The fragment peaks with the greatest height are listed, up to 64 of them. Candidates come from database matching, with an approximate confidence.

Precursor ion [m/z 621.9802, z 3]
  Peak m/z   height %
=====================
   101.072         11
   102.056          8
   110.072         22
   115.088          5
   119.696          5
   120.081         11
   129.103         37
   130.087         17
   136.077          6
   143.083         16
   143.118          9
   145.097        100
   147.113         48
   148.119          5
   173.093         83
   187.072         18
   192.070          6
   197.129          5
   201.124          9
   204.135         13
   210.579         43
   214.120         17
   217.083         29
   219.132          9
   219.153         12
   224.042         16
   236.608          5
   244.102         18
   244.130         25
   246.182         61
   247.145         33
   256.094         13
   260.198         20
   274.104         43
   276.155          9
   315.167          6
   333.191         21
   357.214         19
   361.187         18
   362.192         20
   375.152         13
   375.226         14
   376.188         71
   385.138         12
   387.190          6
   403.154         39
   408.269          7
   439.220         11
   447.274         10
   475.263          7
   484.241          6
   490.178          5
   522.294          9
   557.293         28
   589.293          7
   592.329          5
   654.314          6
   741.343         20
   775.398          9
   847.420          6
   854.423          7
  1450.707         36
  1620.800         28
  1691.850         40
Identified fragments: imm E = 102.056; imm H = 110.072; y1-H2O = 129.103; y1-NH3 = 130.087; imm Y = 136.077; a2 = 145.097; y1 = 147.113; y1 iso1 = 148.119; b2 = 173.093; int(AAA) = 214.120; b3 = 244.130; y2 = 276.155; b4 = 315.167; y3 = 439.220; y9^2+ = 589.293; y13^2+ = 775.398; y12 = 1450.707; y14 = 1620.800; y15 = 1691.850
Ranking:
1. TAAAVSSVHMKNEVYEK | 99%
Modifications: none
Molecular formula: C80H130N22O27S
Theoretical neutral mass: 1862.9196 Da
Explained intensity: 40%
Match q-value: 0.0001
From protein: Cyclic pyranopterin monophosphate synthase (moaC, O05520)
Residues: 27-43
Protein's organism: Bacillus subtilis
Measured neutral mass: 1862.919 Da
Order taken from the database: T1-A2, S6-V8, H9-V14

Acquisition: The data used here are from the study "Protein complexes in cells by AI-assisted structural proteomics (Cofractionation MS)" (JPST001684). Organism(s): Bacillus subtilis subsp. subtilis str. 168. The study maps protein–protein interactions in Bacillus subtilis by combining in-cell crosslinking MS, co-fractionation MS and AlphaFold-Multimer structure prediction. In this co-fractionation dataset, lysates of cells crosslinked in vivo with DSSO and of untreated cells (three replicates each) were separated by size exclusion chromatography and fractions analysed by label-free LC-MS/MS to compare co-elution profiles. The protease used was trypsin. Instrument of acquisition: Q Exactive.